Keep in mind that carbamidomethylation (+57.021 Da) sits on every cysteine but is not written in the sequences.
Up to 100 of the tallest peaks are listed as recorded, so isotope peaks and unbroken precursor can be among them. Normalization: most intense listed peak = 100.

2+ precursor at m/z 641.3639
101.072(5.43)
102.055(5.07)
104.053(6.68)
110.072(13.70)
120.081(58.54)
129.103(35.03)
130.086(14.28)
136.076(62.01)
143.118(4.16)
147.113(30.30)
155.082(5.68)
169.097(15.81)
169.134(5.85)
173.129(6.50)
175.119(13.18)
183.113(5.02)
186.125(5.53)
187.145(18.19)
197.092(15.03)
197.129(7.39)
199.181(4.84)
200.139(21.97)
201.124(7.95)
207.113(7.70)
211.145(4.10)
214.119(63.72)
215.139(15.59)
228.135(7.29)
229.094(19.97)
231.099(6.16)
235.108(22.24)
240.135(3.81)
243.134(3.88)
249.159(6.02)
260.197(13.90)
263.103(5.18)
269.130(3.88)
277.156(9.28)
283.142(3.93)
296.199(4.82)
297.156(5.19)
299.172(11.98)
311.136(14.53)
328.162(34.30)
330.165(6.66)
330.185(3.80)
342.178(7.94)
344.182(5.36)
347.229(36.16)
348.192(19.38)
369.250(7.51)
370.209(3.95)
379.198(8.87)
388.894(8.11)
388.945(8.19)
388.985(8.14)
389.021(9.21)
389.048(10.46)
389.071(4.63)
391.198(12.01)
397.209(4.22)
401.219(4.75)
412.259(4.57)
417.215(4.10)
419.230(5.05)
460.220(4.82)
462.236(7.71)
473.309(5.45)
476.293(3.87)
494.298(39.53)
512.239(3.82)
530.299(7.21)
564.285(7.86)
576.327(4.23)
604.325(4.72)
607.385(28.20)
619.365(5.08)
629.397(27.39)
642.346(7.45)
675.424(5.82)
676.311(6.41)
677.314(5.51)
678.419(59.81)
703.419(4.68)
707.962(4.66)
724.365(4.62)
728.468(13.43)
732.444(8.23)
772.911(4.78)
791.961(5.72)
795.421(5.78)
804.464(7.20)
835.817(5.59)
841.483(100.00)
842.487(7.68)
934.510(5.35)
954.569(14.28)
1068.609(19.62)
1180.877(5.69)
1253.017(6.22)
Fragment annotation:
mz,ion
147.113,y1
260.197,y2
347.229,y3
494.298,y4
607.385,y5
678.419,y6
841.483,y7
954.569,y8
1068.609,y9
214.119,b2
328.162,b3
129.103,y1-18
130.086,y1-17
197.092,b2-17
311.136,b3-17
186.125,a2
173.129,int SL-28
183.113,int SL-18
200.139,int NL-28
201.124,int SL
207.113,int YA-28
228.135,int NL
229.094,int NN
235.108,int YA
249.159,int LY-28
277.156,int LY
342.178,int NNL
348.192,int LYA
391.198,int NLY
419.230,int ALFS
462.236,int NLYA
120.081,imm(F)
136.076,imm(Y)
842.487,y7 iso1
Candidates:
1. VNNLYALFSLK - confident, 99%
Monoisotopic mass: 1280.7129 Da
Cleavages seen: 9 of 10
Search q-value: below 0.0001

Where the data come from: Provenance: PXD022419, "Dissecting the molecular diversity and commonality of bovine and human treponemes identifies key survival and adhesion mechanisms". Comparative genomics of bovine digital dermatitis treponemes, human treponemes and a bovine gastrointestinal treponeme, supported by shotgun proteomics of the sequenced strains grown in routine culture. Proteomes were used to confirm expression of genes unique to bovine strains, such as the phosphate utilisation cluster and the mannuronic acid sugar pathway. Sample details: organism: Treponema phagedenis; material: cell pellet. Digestion was done with trypsin. Note that the instrument was Q Exactive.